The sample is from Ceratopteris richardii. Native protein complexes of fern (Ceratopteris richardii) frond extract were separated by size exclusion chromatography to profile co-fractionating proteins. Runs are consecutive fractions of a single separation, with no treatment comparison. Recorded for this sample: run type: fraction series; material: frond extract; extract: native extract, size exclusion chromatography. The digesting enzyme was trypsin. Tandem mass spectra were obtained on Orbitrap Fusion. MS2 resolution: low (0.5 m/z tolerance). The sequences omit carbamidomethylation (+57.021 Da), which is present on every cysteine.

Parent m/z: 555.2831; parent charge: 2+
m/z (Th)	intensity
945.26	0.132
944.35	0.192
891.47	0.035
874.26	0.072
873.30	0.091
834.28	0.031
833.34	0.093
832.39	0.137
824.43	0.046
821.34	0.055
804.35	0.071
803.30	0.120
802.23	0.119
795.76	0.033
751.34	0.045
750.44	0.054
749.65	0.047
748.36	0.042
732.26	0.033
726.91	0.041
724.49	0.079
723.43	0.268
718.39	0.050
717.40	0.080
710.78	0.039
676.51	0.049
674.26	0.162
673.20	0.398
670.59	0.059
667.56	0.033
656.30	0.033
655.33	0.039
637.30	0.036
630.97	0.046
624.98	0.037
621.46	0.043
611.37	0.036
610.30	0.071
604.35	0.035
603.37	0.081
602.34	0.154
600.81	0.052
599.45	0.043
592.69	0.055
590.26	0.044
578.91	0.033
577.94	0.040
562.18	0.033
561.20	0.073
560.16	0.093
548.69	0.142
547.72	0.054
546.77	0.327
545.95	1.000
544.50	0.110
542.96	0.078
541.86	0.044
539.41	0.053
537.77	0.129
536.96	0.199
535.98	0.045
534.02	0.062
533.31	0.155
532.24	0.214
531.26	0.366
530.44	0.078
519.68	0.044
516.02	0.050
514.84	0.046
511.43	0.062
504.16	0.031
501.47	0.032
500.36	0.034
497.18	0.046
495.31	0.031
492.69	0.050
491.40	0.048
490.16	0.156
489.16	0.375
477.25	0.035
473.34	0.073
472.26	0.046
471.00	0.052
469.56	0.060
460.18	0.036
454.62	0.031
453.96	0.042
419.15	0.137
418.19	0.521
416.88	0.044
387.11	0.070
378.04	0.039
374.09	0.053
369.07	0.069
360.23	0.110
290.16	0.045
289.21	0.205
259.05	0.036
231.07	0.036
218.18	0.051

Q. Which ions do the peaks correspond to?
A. y2 289.21, y3 360.23, y4 473.34, y5 560.16, y6 723.43, b6 637.30, b7 750.44, b8 821.34, b8-H2O 803.30, p-H2O²⁺ 545.95, y6 iso1 724.49, b8-H2O iso1 804.35

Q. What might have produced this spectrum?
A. GDTLYSIANR (prob. 99%)

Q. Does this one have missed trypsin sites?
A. No missed cleavages.

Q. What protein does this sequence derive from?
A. LysM domain-containing protein (KP509_05G015500, A0A8T2UNM1), residues 53 to 62.

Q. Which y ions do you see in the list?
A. y2, y3, y4, y5 and y6.